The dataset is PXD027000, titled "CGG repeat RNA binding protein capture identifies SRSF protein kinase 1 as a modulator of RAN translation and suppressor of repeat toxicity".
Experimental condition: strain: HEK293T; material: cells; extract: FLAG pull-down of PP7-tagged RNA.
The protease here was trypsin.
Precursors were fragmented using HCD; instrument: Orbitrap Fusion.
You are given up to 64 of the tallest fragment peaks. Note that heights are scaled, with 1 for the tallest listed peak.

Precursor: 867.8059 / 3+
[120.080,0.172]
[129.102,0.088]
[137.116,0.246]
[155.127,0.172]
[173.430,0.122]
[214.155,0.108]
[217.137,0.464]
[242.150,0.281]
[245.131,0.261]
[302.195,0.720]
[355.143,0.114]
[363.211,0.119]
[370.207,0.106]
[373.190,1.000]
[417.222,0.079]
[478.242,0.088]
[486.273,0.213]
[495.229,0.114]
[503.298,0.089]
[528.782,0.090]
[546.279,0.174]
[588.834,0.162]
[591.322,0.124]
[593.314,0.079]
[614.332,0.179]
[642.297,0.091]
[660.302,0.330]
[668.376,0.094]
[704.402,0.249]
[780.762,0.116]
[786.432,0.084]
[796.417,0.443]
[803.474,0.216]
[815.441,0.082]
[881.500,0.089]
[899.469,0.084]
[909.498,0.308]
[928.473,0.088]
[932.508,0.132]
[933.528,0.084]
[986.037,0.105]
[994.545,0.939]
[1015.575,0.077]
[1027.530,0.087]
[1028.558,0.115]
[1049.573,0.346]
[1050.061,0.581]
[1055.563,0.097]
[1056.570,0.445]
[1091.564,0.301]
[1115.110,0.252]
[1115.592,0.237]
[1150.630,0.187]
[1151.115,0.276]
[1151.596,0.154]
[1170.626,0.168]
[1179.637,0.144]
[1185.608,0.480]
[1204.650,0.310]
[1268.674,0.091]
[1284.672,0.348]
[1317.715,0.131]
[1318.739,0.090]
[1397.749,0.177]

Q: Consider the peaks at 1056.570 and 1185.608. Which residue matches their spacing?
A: The gap comes to 129.038. The residue that fits is glutamate (E), residue mass 129.043.

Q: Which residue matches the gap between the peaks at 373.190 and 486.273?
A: The gap comes to 113.083. The residue that fits is leucine or isoleucine (L/I), residue mass 113.084.

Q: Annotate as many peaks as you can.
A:
m/z 155.13: y1+
m/z 302.20: y2+
m/z 417.22: y3+
m/z 660.30: y5+
m/z 796.42: y6+
m/z 909.50: y7+
m/z 1056.57: y8+
m/z 528.78: y8++
m/z 1185.61: y9+
m/z 593.31: y9++
m/z 1284.67: y10+
m/z 1397.75: y11+
m/z 881.50: y14++
m/z 994.55: y16++
m/z 1115.11: y18++
m/z 786.43: y19+++
m/z 245.13: b2+
m/z 373.19: b3+
m/z 486.27: b4+
m/z 614.33: b5+
m/z 1091.56: b9+
m/z 546.28: b9++
m/z 1204.65: b10+
m/z 1317.72: b11+
m/z 1028.56: b17++
m/z 1150.63: b19++
m/z 137.12: y1-H2O+
m/z 642.30: y5-H2O+
m/z 986.04: y16-NH3++
m/z 1049.57: y17-H2O++
m/z 1050.06: y17-NH3++
m/z 1170.63: y19-NH3++
m/z 217.14: a2+
m/z 214.16: int. LQ-CO
m/z 242.15: int. LQ
m/z 363.21: int. PEK(+8.01)
m/z 370.21: int. QIQ
m/z 478.24: int. PEK(+8.01)D
m/z 495.23: int. K(+8.01)NED
m/z 591.32: int. PEK(+8.01)DI
m/z 704.40: int. PEK(+8.01)DII
m/z 120.08: imm. F

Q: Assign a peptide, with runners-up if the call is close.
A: MLQIQPEK(+8.01)DIIVEFIK(+8.01)NEDFK(+8.01) (secure)